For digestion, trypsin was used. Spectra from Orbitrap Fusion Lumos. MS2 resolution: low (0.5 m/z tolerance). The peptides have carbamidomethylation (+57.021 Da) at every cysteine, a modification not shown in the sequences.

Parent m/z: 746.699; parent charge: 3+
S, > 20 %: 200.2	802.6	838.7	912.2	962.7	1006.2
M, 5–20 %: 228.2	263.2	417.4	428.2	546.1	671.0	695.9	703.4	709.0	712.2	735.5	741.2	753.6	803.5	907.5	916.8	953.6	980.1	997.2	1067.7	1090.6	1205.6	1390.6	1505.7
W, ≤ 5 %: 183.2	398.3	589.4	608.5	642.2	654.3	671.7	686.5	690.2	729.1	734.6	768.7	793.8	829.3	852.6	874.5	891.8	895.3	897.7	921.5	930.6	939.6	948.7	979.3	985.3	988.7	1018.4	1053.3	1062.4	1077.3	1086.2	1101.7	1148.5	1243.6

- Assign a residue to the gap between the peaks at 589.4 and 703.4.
  The match is asparagine (N): gap 114.0, residue mass 114.0.

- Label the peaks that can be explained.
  [(200.2, "a(2)"), (228.2, "b(2)"), (398.3, "b(4)-H2O"), (417.4, "y(3)"), (589.4, "y(5)"), (695.9, "y(12)²⁺"), (703.4, "y(6)"), (753.6, "y(13)²⁺"), (802.6, "y(14)²⁺ or y(7)"), (838.7, "y(15)²⁺"), (912.2, "y(16)²⁺"), (930.6, "y(8)"), (953.6, "y(17)-H2O²⁺"), (962.7, "y(17)²⁺"), (997.2, "y(18)-H2O²⁺"), (1006.2, "y(18)²⁺"), (1090.6, "y(9)"), (1148.5, "b(11)"), (1205.6, "y(10)"), (1390.6, "y(12)"), (1505.7, "y(13)")]

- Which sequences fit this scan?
  NLSTFAVDGKDCKVNGDIER
Assignment confidence: 0.99

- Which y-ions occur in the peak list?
  y3, y5, y6, y8, y9, y10, y12, y13, y15, y16, y17 and y18.

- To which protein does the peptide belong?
  Glutamine amidotransferase-like class 1 domain-containing protein 3, mitochondrial (GATD3, A0ABM5FY16), residues 140 to 159.